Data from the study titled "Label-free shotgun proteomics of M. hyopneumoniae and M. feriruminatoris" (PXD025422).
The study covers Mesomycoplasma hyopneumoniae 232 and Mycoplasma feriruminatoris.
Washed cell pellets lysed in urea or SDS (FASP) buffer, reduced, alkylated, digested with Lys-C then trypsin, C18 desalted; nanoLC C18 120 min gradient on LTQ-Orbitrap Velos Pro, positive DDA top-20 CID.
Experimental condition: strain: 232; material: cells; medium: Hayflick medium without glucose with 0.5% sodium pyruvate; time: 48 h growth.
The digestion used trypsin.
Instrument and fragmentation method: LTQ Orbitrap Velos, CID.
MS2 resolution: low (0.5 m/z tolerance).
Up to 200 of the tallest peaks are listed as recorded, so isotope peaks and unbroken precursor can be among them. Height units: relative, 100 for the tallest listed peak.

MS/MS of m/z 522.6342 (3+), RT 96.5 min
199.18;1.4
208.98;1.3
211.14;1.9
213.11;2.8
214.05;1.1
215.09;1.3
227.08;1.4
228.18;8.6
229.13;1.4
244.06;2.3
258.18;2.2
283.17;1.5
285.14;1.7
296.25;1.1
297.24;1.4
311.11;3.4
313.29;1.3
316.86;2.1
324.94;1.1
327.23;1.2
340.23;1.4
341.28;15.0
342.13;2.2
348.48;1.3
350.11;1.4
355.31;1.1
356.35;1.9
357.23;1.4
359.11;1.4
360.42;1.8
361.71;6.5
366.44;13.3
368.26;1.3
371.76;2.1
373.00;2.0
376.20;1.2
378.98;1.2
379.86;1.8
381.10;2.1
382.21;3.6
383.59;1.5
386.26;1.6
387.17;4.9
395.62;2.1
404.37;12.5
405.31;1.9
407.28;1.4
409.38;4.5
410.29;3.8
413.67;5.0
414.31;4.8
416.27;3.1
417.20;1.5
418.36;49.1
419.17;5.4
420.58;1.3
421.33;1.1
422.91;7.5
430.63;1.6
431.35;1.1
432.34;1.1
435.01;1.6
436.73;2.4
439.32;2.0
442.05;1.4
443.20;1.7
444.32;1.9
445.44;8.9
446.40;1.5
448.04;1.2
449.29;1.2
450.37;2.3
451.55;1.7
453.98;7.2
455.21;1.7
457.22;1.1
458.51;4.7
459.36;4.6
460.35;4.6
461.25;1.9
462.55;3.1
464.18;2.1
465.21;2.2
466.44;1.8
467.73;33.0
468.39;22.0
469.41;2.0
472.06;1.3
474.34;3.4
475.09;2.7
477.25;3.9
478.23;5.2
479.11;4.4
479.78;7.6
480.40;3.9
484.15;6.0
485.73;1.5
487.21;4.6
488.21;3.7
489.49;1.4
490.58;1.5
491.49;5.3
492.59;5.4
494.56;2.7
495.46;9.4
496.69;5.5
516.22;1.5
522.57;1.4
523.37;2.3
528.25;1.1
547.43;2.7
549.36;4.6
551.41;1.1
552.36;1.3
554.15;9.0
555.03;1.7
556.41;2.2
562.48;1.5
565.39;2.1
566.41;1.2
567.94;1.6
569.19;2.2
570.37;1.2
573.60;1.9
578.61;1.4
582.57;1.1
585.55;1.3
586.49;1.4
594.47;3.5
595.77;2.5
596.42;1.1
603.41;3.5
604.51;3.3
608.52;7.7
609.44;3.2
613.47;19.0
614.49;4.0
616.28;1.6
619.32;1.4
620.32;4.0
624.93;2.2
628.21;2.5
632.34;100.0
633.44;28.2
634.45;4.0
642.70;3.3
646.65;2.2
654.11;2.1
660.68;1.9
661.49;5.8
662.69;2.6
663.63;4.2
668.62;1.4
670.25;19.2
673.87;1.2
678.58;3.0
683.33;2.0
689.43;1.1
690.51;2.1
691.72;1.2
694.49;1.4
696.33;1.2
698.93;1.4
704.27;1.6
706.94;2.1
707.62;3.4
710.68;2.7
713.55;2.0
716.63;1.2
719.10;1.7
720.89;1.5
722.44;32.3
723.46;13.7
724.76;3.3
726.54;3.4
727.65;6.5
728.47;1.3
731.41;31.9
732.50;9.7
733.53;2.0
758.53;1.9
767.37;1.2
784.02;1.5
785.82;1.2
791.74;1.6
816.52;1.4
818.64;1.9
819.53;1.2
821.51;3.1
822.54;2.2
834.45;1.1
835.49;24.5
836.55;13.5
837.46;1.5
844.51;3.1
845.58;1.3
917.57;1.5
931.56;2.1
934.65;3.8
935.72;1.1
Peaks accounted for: 632.34 is y5, 418.36 is b8^2+, 467.73 is b9^2+, 722.44 is b7, 731.41 is y6, 633.44 is y5 iso1, 835.49 is b8, 670.25 is y12^2+, 613.47 is y11^2+, 341.28 is b3, 723.46 is b7 iso1, 836.55 is b8 iso1, 366.44 is y6^2+, 404.37 is y3, 732.50 is y6 iso1, 495.46 is b5, 228.18 is b2, 934.65 is b9, 844.51 is y7, 405.31 is y3 iso1, 845.58 is y7 iso1, 935.72 is b9 iso1
Top hit: VQIPGLNLVLDQEK (confidence 0.99)
Molecular formula: C70H120N18O22
Error: -1.1 ppm
Intensity explained: 49%
Taxon: Mesomycoplasma hyopneumoniae
Precursor neutral mass: 1564.881 Da